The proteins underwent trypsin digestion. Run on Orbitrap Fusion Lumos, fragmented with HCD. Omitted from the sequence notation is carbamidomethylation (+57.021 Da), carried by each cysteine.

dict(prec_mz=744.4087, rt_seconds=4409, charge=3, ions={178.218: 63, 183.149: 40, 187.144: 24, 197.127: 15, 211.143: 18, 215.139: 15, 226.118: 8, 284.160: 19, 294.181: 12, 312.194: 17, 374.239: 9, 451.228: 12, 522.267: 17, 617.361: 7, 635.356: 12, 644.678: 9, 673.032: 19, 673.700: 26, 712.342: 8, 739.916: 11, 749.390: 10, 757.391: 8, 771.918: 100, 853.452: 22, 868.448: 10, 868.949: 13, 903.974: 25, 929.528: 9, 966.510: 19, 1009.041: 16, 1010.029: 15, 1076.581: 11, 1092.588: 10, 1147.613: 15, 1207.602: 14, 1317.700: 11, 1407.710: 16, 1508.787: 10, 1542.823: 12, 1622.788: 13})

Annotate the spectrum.
internal PI-28: 183.149
a2: 187.144
b2-18: 197.127
internal PI: 211.143
b2: 215.139
internal PQ: 226.118
b3-18: 294.181
b3: 312.194
y4: 374.239
y18(3+): 673.032
y14-64(2+): 739.916
y14(2+): 771.918
y15(2+): 853.452
y16(2+): 903.974
y8: 929.528
y18(2+): 1009.041
y9: 1076.581
y10: 1147.613
y14: 1542.823

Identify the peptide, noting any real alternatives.
* LTPITYPQGLAM(+15.99)AK(+114.04)EIGAVK (fairly high)
* LTPITYPQGLAM(+15.99)AKEIGAVK(+114.04) (very low)
These differ only in where the modification sits.